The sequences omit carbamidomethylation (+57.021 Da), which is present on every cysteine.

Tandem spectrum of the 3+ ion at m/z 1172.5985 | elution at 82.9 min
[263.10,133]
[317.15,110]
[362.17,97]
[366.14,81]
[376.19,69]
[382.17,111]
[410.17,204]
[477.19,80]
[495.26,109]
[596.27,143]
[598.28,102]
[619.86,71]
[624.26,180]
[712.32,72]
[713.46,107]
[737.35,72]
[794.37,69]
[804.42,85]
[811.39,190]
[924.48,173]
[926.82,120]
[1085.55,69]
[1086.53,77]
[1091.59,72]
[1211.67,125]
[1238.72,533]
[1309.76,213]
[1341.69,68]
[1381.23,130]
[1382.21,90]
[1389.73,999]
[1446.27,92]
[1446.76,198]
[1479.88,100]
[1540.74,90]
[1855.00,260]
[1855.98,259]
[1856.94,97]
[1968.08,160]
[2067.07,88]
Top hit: DVFDFIPGSDQLNVISCQGLAPSQGRPGLSLVK selected as M+1 (leaning, 70%); or DVFDFIPGSDQLN(deam)VISCQGLAPSQGRPGLSLVK (doubtful, 10%)
Either deamidation, or the instrument picked a heavier isotope.
Protein: Collagen alpha-1(VI) chain (COL6A1, P12109)
Residues: 758-790
Taxon: Homo sapiens
Observed mass: 3514.774 Da (M+1 peak)
Ions assigned, taking the likeliest candidate: {"263.10": "internal-FD", "362.17": "b3", "376.19": "internal-DFI", "410.17": "internal-FDF", "477.19": "b4", "596.27": "a5", "598.28": "internal-PGSDQL", "619.86": "y12(2+)", "624.26": "b5", "713.46": "y7", "737.35": "b6", "1211.67": "y23(2+)", "1238.72": "y12", "1309.76": "y13", "1381.23": "y27-17(2+)", "1389.73": "y27(2+)", "1446.27": "y28(2+)", "1446.76": "y28(2+) iso1", "1479.88": "y15", "1855.00": "y18", "1968.08": "y19"}

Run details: The sample comes from Homo sapiens. Recorded for this sample: material: aortic valve leaflet; extract: 4 M guanidine hydrochloride extract (core matrisome), deglycosylated. Protease for the digest: trypsin. MS instrument: Q Exactive HF | fragmentation: HCD.